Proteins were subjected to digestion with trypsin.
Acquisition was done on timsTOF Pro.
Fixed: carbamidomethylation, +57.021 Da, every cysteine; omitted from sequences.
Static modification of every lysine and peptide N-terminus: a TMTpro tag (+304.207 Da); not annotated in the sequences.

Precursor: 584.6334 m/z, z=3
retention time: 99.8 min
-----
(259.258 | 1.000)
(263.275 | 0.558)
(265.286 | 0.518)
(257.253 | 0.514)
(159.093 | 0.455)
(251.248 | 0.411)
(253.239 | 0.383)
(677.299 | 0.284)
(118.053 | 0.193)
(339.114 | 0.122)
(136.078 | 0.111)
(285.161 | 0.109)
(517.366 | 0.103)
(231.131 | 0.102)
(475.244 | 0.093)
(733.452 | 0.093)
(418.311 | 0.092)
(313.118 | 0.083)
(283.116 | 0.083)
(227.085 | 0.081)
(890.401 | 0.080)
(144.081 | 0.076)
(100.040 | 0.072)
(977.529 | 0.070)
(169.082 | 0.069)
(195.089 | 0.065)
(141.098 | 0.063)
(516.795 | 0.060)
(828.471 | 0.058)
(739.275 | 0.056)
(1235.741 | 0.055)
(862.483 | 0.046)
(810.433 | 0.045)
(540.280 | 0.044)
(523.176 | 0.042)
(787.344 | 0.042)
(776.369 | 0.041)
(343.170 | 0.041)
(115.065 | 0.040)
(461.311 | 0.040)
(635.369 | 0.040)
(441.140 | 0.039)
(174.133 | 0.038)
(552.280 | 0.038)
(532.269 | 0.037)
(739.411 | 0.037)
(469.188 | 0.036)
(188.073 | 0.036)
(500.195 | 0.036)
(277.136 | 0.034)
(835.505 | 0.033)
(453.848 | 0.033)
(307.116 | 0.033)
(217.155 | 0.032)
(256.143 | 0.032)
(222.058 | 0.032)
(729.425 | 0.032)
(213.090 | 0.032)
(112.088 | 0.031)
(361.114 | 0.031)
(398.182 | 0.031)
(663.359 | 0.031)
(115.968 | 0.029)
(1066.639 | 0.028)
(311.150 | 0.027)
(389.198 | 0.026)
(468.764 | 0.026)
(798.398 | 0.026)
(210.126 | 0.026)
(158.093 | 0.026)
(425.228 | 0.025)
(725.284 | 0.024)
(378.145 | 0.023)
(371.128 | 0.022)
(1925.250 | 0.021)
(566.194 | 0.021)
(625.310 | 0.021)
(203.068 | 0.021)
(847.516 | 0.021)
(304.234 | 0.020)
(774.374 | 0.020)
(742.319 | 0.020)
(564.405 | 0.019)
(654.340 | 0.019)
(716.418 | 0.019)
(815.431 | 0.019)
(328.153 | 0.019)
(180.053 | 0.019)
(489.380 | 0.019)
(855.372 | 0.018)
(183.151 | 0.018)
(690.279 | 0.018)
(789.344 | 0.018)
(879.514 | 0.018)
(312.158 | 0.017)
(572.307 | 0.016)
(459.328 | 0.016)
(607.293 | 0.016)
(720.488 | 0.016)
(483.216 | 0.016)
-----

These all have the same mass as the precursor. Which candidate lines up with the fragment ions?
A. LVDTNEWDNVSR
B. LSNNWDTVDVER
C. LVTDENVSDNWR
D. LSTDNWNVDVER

Selected: C, LVTDENVSDNWR. Matched b and y ions per candidate: 3 for A, 0 for B, 6 for C and 0 for D.

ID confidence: 99%
Ion assignments: 112.09 = imm R-NH3, 158.09 = y(1)-NH3+, 159.09 = imm W, 475.24 = y(3)+, 517.37 = b(2)+, 677.30 = y(5)+, 776.37 = y(6)+, 862.48 = b(5)+, 890.40 = y(7)+